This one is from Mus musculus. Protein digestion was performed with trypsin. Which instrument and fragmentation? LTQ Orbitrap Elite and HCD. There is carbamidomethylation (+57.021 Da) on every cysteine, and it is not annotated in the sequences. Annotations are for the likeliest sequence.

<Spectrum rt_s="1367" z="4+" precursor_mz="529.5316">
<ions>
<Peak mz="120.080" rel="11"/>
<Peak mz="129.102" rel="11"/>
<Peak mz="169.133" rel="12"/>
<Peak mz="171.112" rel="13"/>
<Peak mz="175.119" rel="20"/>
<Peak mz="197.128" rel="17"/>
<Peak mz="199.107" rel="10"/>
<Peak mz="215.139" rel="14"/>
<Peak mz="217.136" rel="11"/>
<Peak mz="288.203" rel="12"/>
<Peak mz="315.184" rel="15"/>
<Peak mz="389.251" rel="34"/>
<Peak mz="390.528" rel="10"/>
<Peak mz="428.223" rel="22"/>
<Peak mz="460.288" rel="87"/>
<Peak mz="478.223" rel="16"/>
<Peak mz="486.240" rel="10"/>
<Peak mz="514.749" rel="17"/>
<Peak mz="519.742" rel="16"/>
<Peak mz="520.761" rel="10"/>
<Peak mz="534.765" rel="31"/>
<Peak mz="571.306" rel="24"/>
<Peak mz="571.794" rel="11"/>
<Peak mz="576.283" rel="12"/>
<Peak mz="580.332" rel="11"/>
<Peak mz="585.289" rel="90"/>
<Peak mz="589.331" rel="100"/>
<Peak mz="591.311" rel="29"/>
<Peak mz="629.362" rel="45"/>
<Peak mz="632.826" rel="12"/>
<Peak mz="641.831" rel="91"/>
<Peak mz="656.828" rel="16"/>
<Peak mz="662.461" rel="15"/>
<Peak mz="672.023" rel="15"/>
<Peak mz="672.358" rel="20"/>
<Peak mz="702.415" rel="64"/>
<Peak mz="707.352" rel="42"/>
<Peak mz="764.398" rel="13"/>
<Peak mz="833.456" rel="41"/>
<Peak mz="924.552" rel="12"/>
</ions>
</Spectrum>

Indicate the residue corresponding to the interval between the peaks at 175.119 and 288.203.
Between the peaks lies a gap of 113.084, matching leucine or isoleucine (L/I), for which the residue mass is 113.084.

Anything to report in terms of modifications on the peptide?
No modification to report.

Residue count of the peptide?
18 residues.

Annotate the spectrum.
mz,ion
175.119,y1 +R
288.203,y2 +I
389.251,y3 +T
460.288,y4 +A
589.331,y5 +E
702.415,y6 +L
833.456,y7 +M
672.023,y17^3+
199.107,b2 +TP
585.289,b10^2+
390.528,b10^3+
641.831,b11^2+ +L
428.223,b11^3+
707.352,b12^2+ +M
519.742,b9-H2O^2+
632.826,b11-H2O^2+
171.112,a2
197.128,internal TI-H2O
215.139,internal TI
120.080,Imm-F
672.358,y17^3+ isotope

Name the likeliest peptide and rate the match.
TPSFNDRTHLLMLEATIR
Probability: 99%

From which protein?
Steroid 17-alpha-hydroxylase/17,20 lyase (Cyp17a1, P27786), residues 340 to 357.